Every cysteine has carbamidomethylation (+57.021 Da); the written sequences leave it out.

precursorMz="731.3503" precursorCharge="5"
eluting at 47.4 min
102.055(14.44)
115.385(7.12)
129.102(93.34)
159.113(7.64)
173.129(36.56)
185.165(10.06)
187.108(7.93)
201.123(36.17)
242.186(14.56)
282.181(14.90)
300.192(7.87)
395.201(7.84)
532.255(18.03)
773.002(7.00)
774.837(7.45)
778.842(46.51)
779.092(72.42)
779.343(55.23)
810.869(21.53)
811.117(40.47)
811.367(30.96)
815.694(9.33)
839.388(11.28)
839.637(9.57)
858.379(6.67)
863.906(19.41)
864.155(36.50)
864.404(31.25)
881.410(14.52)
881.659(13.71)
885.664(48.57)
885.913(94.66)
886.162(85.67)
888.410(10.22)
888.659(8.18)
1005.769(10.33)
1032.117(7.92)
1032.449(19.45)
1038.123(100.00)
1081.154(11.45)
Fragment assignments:
* 532.255 = y4+
* 395.201 = y6++
* 773.002 = y18+++
* 815.694 = y19+++
* 858.379 = y20+++
* 1005.769 = y24+++
* 1038.123 = y25+++
* 201.123 = b2+
* 300.192 = b3+
* 129.102 = y1-H2O+
* 282.181 = b3-H2O+
* 173.129 = a2+
* 102.055 = imm(E)
Best match: LSVIKPPTDEQQQRPQEEEEEEEDEKPQCK - 0.90
Monoisotopic mass: 3651.6846 Da
Explained intensity: 33%
Bond coverage: 9 of 29
Order not fixed by the main ion series: L1-S2, I4-K5, P7-E10, Q13-D24, E25-K26, P27-K30

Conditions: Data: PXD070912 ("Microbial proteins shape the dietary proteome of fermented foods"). Digest: trypsin. Data were collected with HCD fragmentation on Orbitrap Exploris 480.